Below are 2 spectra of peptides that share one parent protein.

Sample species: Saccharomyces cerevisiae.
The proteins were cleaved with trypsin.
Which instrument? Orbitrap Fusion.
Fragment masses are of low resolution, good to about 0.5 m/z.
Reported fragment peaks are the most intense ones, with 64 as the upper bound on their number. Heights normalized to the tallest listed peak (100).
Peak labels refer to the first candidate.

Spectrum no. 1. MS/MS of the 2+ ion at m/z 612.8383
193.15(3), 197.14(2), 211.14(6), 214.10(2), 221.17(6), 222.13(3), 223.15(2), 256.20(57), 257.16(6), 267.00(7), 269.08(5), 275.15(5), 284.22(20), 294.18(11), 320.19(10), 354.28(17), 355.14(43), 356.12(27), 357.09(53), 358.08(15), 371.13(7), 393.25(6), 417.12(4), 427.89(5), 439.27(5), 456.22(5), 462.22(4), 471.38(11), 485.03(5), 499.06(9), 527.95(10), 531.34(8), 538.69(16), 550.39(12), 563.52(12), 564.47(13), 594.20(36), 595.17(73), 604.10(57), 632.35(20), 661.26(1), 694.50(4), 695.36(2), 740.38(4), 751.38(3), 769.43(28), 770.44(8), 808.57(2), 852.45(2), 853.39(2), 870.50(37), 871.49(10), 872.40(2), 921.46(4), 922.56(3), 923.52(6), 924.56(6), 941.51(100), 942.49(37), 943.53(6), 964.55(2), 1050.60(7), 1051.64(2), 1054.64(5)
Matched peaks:
256.20: a2
284.22: b2
355.14: b3
439.27: b4-NH3
456.22: b4
471.38: y8++
527.95: y9++
531.34: y4
604.10: prec-H2O++
632.35: y5
694.50: b6
695.36: b6 M+1
751.38: y6-H2O
769.43: y6
770.44: y6 M+1
808.57: b7
852.45: y7-H2O
870.50: y7
871.49: y7 M+1
921.46: b8
923.52: y8-H2O
941.51: y8
942.49: y8 M+1
1050.60: b9
1051.64: b9 M+1
1054.64: y9
Peptide candidates: {"(cam)-LIATHTNLER": 0.85}

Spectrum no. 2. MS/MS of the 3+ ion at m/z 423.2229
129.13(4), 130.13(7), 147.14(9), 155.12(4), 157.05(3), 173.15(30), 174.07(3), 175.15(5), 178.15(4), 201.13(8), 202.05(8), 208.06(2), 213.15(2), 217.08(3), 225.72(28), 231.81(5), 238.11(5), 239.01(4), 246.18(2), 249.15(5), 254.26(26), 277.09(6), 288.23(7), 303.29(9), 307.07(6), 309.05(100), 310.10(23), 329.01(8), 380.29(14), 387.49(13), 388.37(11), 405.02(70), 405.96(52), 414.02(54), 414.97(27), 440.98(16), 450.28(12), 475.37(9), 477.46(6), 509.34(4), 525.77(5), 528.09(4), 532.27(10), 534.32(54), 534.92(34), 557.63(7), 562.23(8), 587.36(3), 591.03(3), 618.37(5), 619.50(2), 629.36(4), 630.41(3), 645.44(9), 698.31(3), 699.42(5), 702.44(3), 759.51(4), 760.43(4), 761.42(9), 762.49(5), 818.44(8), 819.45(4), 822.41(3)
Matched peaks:
173.15: a2
175.15: y1
201.13: b2
225.72: y3++
303.29: y2
380.29: y6++
450.28: y3
477.46: y7++
509.34: b4
534.32: y8++
591.03: y9++
645.44: y5-NH3
759.51: y6
818.44: b7
819.45: b7 M+1
Peptide candidates: {"SINH(cam)PPDFKR": 0.90}

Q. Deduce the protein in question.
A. Transcription regulatory protein SNF2 (SNF2, P22082).